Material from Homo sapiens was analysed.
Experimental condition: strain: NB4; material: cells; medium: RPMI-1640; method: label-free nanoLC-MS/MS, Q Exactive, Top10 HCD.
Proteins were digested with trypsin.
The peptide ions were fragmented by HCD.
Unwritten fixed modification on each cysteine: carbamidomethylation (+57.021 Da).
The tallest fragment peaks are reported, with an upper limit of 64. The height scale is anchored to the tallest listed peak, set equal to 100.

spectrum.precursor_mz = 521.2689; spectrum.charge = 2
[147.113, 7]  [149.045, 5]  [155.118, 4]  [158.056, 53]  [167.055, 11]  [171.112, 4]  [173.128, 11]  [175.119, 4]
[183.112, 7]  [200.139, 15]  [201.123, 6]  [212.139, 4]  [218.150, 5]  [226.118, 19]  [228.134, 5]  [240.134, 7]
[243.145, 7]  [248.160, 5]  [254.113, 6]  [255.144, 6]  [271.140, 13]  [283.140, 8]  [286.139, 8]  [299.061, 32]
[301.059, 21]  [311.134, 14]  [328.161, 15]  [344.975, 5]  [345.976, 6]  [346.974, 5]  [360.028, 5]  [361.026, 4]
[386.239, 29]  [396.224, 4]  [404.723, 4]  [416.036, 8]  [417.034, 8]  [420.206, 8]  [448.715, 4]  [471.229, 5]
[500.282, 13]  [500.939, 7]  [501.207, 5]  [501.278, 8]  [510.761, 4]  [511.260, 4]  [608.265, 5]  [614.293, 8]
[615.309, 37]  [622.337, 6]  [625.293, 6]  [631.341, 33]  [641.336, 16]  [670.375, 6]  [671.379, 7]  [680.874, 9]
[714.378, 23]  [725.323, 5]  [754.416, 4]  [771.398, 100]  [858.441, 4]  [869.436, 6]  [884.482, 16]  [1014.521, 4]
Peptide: [+43.0058]-NIGVDNPAAK (0.99)
Formula: C43H72N14O16
Theoretical neutral mass: 1040.5251 Da
Mass error: -1.8 ppm
Protein: T-complex protein 1 subunit beta (CCT2, P78371)
Species: Homo sapiens
Annotated peaks:
147.113	y1
158.056	b1
171.112	internal-IG
200.139	y2-H2O
201.123	y2-NH3
218.150	y2
240.134	internal-PAA
243.145	a2
254.113	b2-NH3
271.140	b2
283.140	internal-NPA
311.134	b3-NH3
328.161	b3
386.239	y4
500.282	y5
615.309	y6
714.378	y7
771.398	y8
884.482	y9